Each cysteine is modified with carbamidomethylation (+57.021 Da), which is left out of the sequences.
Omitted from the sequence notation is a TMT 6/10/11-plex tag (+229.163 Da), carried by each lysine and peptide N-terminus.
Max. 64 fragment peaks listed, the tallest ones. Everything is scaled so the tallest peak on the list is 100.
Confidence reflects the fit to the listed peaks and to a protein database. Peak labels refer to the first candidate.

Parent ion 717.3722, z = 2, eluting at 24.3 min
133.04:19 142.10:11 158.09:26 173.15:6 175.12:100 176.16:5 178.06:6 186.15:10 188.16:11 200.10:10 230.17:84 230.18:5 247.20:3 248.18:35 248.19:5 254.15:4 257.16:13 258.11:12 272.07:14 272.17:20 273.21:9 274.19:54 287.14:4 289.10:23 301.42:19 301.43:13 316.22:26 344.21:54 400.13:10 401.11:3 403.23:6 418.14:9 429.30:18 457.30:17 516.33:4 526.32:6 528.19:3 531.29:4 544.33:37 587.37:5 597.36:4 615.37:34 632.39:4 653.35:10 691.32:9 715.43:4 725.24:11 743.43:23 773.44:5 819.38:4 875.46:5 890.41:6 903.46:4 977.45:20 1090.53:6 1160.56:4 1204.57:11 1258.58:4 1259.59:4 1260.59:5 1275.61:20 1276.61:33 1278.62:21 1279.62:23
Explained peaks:
133.04  imm C(cam)
158.09  y1-NH3
175.12  y1
200.10  internal AQ
230.17  cleaved tag
257.16  y2-NH3
258.11  internal QE
274.19  y2
287.14  internal SAQ
289.10  internal QC
316.22  a1
344.21  b1
400.13  internal CQE-H2O
403.23  y3
418.14  internal CQE
429.30  a2
457.30  b2
516.33  a3
526.32  b3-H2O
531.29  y4
544.33  b3
587.37  a4
597.36  b4-H2O
615.37  b4
691.32  y5
715.43  a5
743.43  b5
819.38  y6
875.46  a6
890.41  y7
903.46  b6
977.45  y8
1090.53  y9
1160.56  b8
Candidates, best first:
#1 NLSAQCQEVR - 0.99
Theoretical neutral mass: 1432.7296 Da | Precursor error: +0.2 ppm | Matched intensity: 67% | Bonds covered: 9 of 9 | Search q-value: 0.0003 | Source protein: Rho guanine nucleotide exchange factor 7 (Arhgef7, Q9ES28) | Taxon: Mus musculus | Precursor neutral mass: 1432.730 Da | Stretches of unproven order: none

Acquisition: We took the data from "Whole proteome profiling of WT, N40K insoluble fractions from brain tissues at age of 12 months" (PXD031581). This one is from Mus musculus. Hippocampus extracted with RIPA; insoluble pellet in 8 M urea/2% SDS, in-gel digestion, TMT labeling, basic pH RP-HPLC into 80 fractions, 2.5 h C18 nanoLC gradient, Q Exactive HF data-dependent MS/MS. Recorded for this sample: run type: fraction series; material: hippocampus; time: 12 months of age; extract: RIPA-insoluble fraction (8 M urea, 2% SDS); tmt mix: wild type and N40K transgenic; fraction: 34. Proteins were cut into peptides with trypsin. Spectra were recorded on Q Exactive HF using HCD fragmentation.